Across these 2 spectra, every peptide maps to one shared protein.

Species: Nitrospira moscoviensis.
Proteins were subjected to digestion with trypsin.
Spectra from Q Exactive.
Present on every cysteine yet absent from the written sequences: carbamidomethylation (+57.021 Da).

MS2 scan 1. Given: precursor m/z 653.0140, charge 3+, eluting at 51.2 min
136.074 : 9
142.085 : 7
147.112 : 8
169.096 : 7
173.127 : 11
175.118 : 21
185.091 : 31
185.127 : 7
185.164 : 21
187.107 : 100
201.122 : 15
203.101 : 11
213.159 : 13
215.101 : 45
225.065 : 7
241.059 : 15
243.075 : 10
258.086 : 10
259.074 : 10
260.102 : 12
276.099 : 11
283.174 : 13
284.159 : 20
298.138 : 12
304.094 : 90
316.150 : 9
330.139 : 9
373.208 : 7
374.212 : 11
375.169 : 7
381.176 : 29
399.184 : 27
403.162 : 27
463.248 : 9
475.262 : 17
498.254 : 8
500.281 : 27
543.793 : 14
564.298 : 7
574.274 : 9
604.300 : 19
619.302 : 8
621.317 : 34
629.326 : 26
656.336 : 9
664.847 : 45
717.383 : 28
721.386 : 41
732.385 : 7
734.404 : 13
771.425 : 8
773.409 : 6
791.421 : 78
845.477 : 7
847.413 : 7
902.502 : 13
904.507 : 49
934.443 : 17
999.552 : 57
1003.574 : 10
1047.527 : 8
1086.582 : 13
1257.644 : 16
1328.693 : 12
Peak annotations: 173.127 int(VT-28) | 175.118 y1 | 185.091 int(SP) | 185.127 int(IA) | 185.164 int(VI-28) | 187.107 a2 | 201.122 int(VT) | 203.101 int(TT) | 213.159 int(VI) | 215.101 b2 | 283.174 int(PGK) | 298.138 b3-18 | 316.150 b3 | 330.139 int(AGNS) | 374.212 y3 | 399.184 b4-18 | 475.262 y4 | 498.254 b5-18 | 500.281 y9^2+ | 543.793 y10^2+ | 604.300 y5 | 629.326 y12^2+ | 656.336 y13-17^2+ | 664.847 y13^2+ | 717.383 y6 | 721.386 y14^2+ | 845.477 y7 | 902.502 y8 | 999.552 y9 | 1086.582 y10 | 1257.644 y12 | 1328.693 y13
Leading candidate: DVTTVIAGNSPGKLETAQR
Confidence: 0.99
Other contenders: none close
Probable co-eluting peptide: DGMVIGLGTGSTAK (2+), giving 147.112 y1 | 304.094 b3 | 403.162 b4 | 463.248 y5 | 564.298 y6 | 621.317 y7 | 734.404 y8 | 791.421 y9 | 904.507 y10 | 1003.574 y11

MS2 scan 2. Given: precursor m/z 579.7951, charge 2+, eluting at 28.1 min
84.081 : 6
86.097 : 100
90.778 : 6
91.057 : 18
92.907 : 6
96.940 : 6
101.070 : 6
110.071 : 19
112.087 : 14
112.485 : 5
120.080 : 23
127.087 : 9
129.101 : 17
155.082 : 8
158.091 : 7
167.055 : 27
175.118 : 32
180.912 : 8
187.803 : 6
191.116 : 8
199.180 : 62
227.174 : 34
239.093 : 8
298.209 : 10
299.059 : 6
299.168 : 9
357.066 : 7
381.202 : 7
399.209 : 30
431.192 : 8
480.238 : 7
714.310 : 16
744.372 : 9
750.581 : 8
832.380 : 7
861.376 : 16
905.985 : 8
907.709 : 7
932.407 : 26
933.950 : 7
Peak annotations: 86.097 imm. L/I | 110.071 imm. H | 112.087 imm. R-17 | 120.080 imm. F | 158.091 y1-17 | 175.118 y1 | 199.180 a2 | 227.174 b2 | 298.209 b3 | 381.202 y3-18 | 399.209 y3 | 431.192 y7^2+ | 714.310 y6 | 861.376 y7 | 932.407 y8
Leading candidate: IIAFAEDHSR
Confidence: 0.99
Other contenders: none close

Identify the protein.
Putative 3-oxoacyl-(Acyl-carrier-protein) reductase (NITMOv2_4239, A0A0K2GI21).

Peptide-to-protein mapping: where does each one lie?
DVTTVIAGNSPGKLETAQR (30-48), IIAFAEDHSR (72-81).

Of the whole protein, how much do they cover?
29 of 255 residues covered (11%).